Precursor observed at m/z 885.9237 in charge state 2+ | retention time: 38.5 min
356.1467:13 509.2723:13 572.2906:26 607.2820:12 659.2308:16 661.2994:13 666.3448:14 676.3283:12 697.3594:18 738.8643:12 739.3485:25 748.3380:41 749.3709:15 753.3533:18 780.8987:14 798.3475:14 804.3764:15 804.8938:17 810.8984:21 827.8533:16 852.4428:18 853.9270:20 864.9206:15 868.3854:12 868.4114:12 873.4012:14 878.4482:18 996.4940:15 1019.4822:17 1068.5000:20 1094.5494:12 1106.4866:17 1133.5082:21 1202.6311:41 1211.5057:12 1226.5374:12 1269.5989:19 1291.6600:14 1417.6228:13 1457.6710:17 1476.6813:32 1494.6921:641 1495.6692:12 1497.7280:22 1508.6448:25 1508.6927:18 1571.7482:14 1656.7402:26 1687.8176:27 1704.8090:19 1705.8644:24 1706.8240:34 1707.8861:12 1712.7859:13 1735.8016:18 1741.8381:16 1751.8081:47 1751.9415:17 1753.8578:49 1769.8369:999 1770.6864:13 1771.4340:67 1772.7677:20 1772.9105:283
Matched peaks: {"697.3594": "y6", "1068.5000": "y9 +SHF", "1494.6921": "y13", "804.3764": "y14²⁺ +I", "1476.6813": "y13-H2O", "356.1467": "PEE internal"}
Best candidate: YIPEEASHFFTSQSK
Confidence in the match: 90%
Runners-up: n/a
Formula: C81H115N19O26
Monoisotopic mass: 1769.8261 Da
Protein: 4-alpha-glucanotransferase (D1632_04330, A0A3M7LED3)

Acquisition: Species sampled: Chryseobacterium nematophagum. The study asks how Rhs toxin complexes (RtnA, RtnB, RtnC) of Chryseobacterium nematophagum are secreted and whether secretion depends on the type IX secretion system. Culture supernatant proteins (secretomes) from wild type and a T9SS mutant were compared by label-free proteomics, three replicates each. Overnight culture supernatants were filtered and proteins precipitated with TCA, then digested with trypsin by FASP. Peptides were run by nanoLC on a C18 Aurora column coupled to a timsTOF HT in DDA-PASEF mode. The sample: material: culture supernatant (secreted proteins); time: overnight culture; extract: TCA precipitation. Cleaved with trypsin. Tandem mass spectra were obtained on timsTOF HT.